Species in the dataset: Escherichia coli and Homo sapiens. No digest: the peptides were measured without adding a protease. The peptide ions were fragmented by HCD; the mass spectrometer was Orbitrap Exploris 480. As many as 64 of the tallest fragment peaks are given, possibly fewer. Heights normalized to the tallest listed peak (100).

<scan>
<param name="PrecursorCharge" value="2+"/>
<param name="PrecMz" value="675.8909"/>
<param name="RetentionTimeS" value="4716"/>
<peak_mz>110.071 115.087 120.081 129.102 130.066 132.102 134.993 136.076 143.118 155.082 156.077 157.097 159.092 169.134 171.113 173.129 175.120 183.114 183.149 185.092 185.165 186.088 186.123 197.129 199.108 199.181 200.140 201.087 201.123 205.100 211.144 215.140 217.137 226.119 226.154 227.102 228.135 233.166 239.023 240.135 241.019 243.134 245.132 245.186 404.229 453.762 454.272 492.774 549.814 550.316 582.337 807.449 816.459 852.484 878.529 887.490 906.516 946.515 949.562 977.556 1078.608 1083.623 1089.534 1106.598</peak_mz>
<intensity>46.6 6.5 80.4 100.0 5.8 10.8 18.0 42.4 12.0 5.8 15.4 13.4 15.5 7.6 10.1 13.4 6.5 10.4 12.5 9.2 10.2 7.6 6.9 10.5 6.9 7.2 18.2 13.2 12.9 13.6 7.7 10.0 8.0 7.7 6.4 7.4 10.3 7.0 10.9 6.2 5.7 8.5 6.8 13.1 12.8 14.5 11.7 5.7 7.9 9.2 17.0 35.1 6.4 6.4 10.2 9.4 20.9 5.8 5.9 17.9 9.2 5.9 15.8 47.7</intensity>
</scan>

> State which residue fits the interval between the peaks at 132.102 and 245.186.
Gap 113.084: leucine or isoleucine (L/I), residue mass 113.084.

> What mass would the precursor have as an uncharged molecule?
Computed: 1349.767 Da. Method: (m/z − 1.00728) × 2.

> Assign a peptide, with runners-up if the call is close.
(ac)-AALRQPQVAELL (99%)

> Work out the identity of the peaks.
y1: 132.10
y2: 245.19
b2: 185.09
b5: 582.34
b7: 807.45
b7++: 404.23
b8: 906.52
b8++: 453.76
b9: 977.56
b10: 1106.60
a2: 157.10
a9: 949.56
a10: 1078.61

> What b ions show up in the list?
b2, b5, b7, b8, b9 and b10.

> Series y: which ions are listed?
y1 and y2.